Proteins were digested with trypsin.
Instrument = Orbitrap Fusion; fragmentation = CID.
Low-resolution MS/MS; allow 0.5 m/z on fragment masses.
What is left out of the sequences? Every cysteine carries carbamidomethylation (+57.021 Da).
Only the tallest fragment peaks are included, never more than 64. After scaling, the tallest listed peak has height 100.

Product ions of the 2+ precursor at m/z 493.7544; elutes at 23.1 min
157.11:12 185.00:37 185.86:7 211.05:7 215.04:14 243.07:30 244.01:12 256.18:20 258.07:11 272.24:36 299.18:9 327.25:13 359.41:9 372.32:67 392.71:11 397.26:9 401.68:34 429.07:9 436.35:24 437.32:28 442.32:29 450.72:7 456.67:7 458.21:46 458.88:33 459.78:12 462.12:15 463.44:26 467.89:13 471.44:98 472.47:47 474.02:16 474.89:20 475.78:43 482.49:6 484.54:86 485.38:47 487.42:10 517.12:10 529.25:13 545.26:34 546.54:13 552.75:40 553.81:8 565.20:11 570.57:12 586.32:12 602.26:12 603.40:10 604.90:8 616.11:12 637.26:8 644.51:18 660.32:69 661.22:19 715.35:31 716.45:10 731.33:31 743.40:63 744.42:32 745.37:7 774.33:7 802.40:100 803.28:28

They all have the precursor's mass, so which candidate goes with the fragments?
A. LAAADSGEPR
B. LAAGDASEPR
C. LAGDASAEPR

A, LAAADSGEPR. Matched ions (b and y): 15 for A, 9 for B and 9 for C.

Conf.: firm
Peak annotations:
* 272.24 = y2
* 458.21 = y4
* 545.26 = y5
* 660.32 = y6
* 731.33 = y7
* 802.40 = y8
* 401.68 = y8²⁺
* 437.32 = y9²⁺
* 256.18 = b3
* 327.25 = b4
* 442.32 = b5
* 529.25 = b6
* 586.32 = b7
* 715.35 = b8
* 299.18 = a4
* 157.11 = y1-H2O or a2
* 484.54 = prec-H2O²⁺
* 661.22 = y6+i
* 716.45 = b8+i
* 803.28 = y8+i